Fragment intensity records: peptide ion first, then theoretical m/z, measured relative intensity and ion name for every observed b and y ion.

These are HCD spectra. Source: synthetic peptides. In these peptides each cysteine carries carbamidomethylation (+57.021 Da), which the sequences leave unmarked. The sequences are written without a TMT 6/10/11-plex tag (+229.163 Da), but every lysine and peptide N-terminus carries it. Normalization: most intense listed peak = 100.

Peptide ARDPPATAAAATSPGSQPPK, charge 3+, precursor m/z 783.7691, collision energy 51
237.168 4 y2++
285.694 4 y3++
286.671 8 b3++
301.207 8 b1
376.276 82 y1
383.724 6 b5++
419.243 10 b6++
457.308 17 b2
469.766 35 b7++
470.277 8 y7++
473.328 100 y2
505.285 47 b8++
540.804 37 b9++
570.381 47 y3
572.335 66 b3
576.322 15 b10++
669.388 2 b4
754.407 2 b14++
837.478 5 b6
938.526 6 b7
939.546 3 y7
1009.563 7 b8
1080.600 5 b9
1151.637 3 b10

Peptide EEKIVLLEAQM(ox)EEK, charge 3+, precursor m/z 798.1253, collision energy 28
376.276 27 y1
479.802 18 b4++
505.318 27 y2
529.337 55 b5++
585.879 73 b6++
634.361 27 y3
642.421 64 b7++
706.942 100 b8++
742.460 64 b9++
781.396 18 y4
806.490 55 b10++
880.007 9 b11++
909.455 9 y5
980.492 9 y6

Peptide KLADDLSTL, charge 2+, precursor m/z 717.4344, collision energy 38
132.102 2 y1
233.150 8 y2
443.792 23 b4++
501.305 100 b5++
557.847 19 b6++
601.363 20 b7++
651.887 4 b8++
700.512 1 b2
886.576 2 b4
1001.603 6 b5
1114.687 2 b6
1201.719 1 b7

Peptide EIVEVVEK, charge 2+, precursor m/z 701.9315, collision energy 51
359.213 100 b1
376.276 12 y1
472.297 39 b2
505.318 6 y2
571.365 20 b3
604.387 3 y3
700.408 20 b4
799.476 2 b5

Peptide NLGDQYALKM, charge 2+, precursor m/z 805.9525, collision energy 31
344.213 46 b1
457.297 28 b2
507.316 34 y2
514.319 9 b3
620.400 20 y3
629.346 86 b4
691.437 24 y4
731.427 100 b9++
757.404 19 b5
854.501 13 y5
920.468 14 b6
982.559 47 y6
991.505 16 b7
1097.586 5 y7
1104.589 11 b8
1154.608 21 y8
1267.692 11 y9

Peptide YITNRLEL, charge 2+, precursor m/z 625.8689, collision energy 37
132.102 17 y1
393.234 75 b1
439.258 100 b5++
495.800 17 b6++
506.318 92 b2
560.322 75 b7++
607.365 50 b3
644.373 17 y5
721.408 33 b4
745.420 42 y6
858.504 50 y7

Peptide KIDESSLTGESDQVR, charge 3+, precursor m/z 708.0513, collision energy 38
175.119 35 y1
274.187 5 y2
294.218 15 b1++
350.760 6 b2++
402.246 62 y3
408.273 100 b3++
472.794 24 b4++
516.310 22 b5++
517.273 3 y4
559.827 45 b6++
587.428 5 b1
604.305 19 y5
616.369 19 b7++
666.892 14 b8++
695.403 10 b9++
700.512 2 b2
733.348 5 y6
759.924 10 b10++
790.369 21 y7
803.440 4 b11++
815.539 5 b3
860.954 10 b12++
891.417 24 y8
924.983 2 b13++
944.582 2 b4
974.517 5 b14++
1004.501 6 y9
1031.614 2 b5
1091.533 5 y10
1118.646 4 b6
1178.565 7 y11
1231.730 2 b7
1307.607 9 y12
1422.634 3 y13
1535.718 2 y14

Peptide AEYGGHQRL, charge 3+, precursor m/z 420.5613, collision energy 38
132.102 1 y1
277.164 17 y4++
288.203 8 y2
301.207 39 b1
305.675 4 y5++
334.185 3 y6++
415.717 1 y7++
416.262 37 y3
422.711 1 b6++
430.250 100 b2
480.238 1 y8++
553.320 10 y4
593.313 14 b3
610.342 9 y5
650.335 17 b4
667.363 14 y6
707.356 13 b5
830.427 2 y7

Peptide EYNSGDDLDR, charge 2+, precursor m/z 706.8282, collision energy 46
175.119 100 y1
290.146 8 y2
359.213 41 b1
403.230 43 y3
518.257 22 y4
522.276 17 b2
633.284 2 y5
636.319 17 b3
690.305 2 y6
723.351 4 b4
777.337 4 y7
780.373 3 b5
891.380 2 y8
895.399 9 b6
1010.426 11 b7
1054.444 4 y9
1238.537 1 b9

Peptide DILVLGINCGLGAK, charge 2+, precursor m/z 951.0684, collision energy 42
345.197 100 b1
376.276 27 y1
447.313 10 y2
458.281 62 b2
504.334 23 y3
571.365 65 b3
617.418 5 y4
670.434 27 b4
674.440 7 y5
783.518 7 b5
834.471 4 y6
840.539 8 b6
948.513 5 y7
953.623 2 b7
1118.619 3 y9
1231.703 2 y10

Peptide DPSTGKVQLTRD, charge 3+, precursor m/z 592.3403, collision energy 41
290.146 3 y2
345.197 81 b1
391.194 4 y3
442.250 2 b2
504.278 5 y4
522.808 31 b6++
529.282 6 b3
544.835 1 y7++
572.342 22 b7++
573.346 6 y8++
623.869 5 y9++
630.330 3 b4
632.336 7 y5
636.372 28 b8++
667.385 8 y10++
687.351 3 b5
692.914 8 b9++
715.912 100 y11++
731.405 8 y6
743.438 6 b10++
1143.677 1 b7
1145.684 2 y8
1246.732 2 y9
1333.764 2 y10